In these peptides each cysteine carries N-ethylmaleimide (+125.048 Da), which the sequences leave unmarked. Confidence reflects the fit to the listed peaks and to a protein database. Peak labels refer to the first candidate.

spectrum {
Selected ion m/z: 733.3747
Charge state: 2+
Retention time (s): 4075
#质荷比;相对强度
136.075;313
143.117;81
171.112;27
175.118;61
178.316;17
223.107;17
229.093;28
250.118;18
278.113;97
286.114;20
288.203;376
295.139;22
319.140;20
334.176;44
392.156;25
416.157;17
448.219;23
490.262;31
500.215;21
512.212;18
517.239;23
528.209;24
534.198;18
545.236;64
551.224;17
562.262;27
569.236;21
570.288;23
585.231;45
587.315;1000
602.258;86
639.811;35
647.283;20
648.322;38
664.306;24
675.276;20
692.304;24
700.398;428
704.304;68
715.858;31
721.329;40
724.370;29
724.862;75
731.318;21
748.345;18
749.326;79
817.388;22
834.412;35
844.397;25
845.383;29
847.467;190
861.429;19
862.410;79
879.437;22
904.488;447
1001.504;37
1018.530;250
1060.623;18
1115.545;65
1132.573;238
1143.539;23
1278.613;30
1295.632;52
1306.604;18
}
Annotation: 136.08 Imm-Y | 143.12 a(2) | 171.11 b(2) | 175.12 y(1) | 229.09 int NN | 250.12 int YN-CO | 278.11 int YN | 286.11 int NNG | 288.20 y(2) | 319.14 int NGF | 334.18 b(3) | 392.16 int YNN | 448.22 b(4) | 490.26 y(4) | 545.24 b(5)-NH3 | 562.26 b(5) | 570.29 y(5)-NH3 | 587.32 y(5) | 602.26 b(6)-NH3 | 639.81 y(11)-NH3^2 | 648.32 y(11)^2 | 700.40 y(6) | 724.37 prec-H2O^2 | 724.86 prec-NH3^2 | 748.35 b(7)-H2O | 749.33 b(7)-NH3 | 847.47 y(7) | 861.43 b(8)-H2O | 862.41 b(8)-NH3 | 879.44 b(8) | 904.49 y(8) | 1001.50 y(9)-NH3 | 1018.53 y(9) | 1115.55 y(10)-NH3 | 1132.57 y(10) | 1278.61 y(11)-NH3 | 1295.63 y(11)
Possible sequences:
* GLYNNGFLPSDIR (99%)
PTMs: none | Elemental formula: C66H100N18O20 | Share of listed intensity explained: 87% | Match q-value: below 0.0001

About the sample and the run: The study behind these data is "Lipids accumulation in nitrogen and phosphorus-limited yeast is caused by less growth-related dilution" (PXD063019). The study's record names Yarrowia lipolytica and Rhodotorula toruloides. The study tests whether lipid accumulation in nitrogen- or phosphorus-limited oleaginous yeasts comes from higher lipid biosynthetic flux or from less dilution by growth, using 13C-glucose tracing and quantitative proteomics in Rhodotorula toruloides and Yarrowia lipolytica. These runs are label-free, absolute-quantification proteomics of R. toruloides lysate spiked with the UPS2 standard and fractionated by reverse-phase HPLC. Recorded for this sample: strain: IFO0880; material: cells; method: label-free data-dependent acquisition, Orbitrap Fusion Lumos. enzyme=trypsin. The data were collected using HCD fragmentation.